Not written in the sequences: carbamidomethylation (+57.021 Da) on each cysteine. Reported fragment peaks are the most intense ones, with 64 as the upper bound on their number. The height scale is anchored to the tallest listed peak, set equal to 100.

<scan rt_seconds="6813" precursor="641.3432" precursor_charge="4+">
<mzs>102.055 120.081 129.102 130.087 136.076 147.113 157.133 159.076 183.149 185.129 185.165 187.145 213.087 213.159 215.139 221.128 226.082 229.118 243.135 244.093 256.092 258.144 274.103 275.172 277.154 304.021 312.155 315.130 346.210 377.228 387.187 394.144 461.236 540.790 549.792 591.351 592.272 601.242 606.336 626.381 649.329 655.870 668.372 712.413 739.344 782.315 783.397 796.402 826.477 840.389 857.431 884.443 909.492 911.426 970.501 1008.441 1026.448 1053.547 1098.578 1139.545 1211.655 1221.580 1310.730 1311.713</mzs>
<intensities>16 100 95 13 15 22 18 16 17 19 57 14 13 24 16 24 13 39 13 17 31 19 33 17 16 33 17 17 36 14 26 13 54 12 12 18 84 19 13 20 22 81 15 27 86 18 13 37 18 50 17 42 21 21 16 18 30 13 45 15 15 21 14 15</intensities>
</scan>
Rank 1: VLKDGLKLEANEILDATFMDAQK - 99%
Calculated monoisotopic mass: 2561.3411 Da
Order not fixed by the main ion series: V1-L2, K3-L6, K7-N11
Peak assignments: 120.081 -> imm(F), 129.102 -> y1-H2O, 739.344 -> y6, 592.272 -> y5, 655.870 -> b12 2+, 185.165 -> a2, 461.236 -> y4, 840.389 -> y7, 229.118 -> int(LD), 346.210 -> y3, 1026.448 -> y9, 712.413 -> b13 2+, 213.159 -> b2, 147.113 -> y1, 911.426 -> y8, 626.381 -> b6, 258.144 -> y2-NH3, 591.351 -> b11 2+, 826.477 -> b15 2+, 1008.441 -> y9-H2O, 244.093 -> int(NE), 315.130 -> int(EAN), 275.172 -> y2, 215.139 -> int(LE-CO), 102.055 -> imm(E), 1139.545 -> y10, 1310.730 -> b12, 130.087 -> y1-NH3, 243.135 -> int(LE), 394.144 -> int(FMD), 226.082 -> int(NE-H2O)

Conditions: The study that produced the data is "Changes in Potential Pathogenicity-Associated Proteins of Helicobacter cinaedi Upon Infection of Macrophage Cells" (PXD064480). Species: Helicobacter cinaedi CCUG 18818 = ATCC BAA-847. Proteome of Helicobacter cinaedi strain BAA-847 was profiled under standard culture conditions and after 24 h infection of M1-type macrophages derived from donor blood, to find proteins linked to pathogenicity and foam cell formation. The protease used was trypsin. The measurements were made on Q Exactive HF.